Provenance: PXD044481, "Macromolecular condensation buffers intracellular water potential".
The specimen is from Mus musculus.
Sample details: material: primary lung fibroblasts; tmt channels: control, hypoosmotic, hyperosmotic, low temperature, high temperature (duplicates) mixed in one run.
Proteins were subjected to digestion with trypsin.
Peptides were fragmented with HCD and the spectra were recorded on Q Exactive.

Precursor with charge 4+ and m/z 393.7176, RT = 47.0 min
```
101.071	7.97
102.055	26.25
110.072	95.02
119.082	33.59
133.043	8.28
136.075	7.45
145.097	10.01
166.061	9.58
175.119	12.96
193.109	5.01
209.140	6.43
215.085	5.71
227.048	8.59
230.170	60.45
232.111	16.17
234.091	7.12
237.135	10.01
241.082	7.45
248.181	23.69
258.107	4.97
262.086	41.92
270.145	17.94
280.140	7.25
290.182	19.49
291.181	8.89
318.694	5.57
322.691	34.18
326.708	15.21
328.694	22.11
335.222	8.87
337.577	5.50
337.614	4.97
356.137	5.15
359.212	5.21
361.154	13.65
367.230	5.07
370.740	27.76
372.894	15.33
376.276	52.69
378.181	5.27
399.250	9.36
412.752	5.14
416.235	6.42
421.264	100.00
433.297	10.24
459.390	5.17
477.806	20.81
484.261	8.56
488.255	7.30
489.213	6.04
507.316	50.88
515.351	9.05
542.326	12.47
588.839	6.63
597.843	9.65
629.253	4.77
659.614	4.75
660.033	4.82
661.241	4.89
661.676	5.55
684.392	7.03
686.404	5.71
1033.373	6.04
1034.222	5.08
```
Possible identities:
1. TC[Carbamidomethyl]VQEITAHRK[TMT6plex] (0.99)
Modified residues: carbamidomethylation on C2 and a TMT 6/10/11-plex tag on K11 | Matched intensity: 53% | Backbone bonds with an ion: 8 of 10 | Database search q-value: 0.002 | Precursor neutral mass: 1570.841 Da | Order not fixed by the main ion series: T1-C2, H9-R10
Interpreted peaks: 101.071 [Q immonium], 102.055 [E immonium], 110.072 [H immonium], 133.043 [C(cam) immonium], 230.170 [tag ion], 234.091 [a2], 258.107 [int QE], 262.086 [b2], 326.708 [y3-17^2+], 335.222 [y3^2+], 361.154 [b3], 370.740 [y4^2+], 376.276 [y1], 412.752 [y5-17^2+], 421.264 [y5^2+], 477.806 [y6^2+], 489.213 [b4], 515.351 [y2-17], 542.326 [y7^2+], 597.843 [y8-17^2+]